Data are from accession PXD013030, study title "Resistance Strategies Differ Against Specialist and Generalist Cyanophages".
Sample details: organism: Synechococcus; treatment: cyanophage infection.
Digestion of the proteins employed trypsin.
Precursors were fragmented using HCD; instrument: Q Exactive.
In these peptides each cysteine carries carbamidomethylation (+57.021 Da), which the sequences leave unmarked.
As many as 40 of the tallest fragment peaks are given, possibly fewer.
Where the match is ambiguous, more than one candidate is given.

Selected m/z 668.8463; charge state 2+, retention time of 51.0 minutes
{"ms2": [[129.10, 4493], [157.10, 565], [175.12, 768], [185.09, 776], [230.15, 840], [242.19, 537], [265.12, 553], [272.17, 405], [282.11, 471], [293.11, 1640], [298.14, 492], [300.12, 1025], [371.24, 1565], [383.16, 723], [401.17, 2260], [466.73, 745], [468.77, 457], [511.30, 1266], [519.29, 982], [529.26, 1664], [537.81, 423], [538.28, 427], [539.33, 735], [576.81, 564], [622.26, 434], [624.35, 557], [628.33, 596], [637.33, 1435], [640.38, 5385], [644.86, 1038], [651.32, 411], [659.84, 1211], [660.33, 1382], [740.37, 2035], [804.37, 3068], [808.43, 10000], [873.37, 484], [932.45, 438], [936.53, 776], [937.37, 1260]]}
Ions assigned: 175.12 y1 +R, 272.17 y2 +P, 511.30 y5 +PAA, 808.43 y8 +PAE, 936.53 y9 +K, 468.77 y9^2, 519.29 y10^2 +T, 576.81 y11^2 +D, 185.09 b2 +SP, 300.12 b3 +D, 401.17 b4 +T, 529.26 b5 +K, 282.11 b3-H2O, 383.16 b4-H2O, 157.10 a2, 659.84 precursor-H2O^2, 660.33 precursor-NH3^2, 230.15 int TK, 298.14 int PAE
Rank 1: SPDTKPAEPAAPR (0.99)
PTMs: none
Molecular formula: C57H93N17O20
Monoisotopic mass: 1335.6783 Da
Error: -0.2 ppm
Backbone bonds with an ion: 7 of 12
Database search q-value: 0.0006
Residues the ladder does not order: S1-P2, P6-E8, P9-A11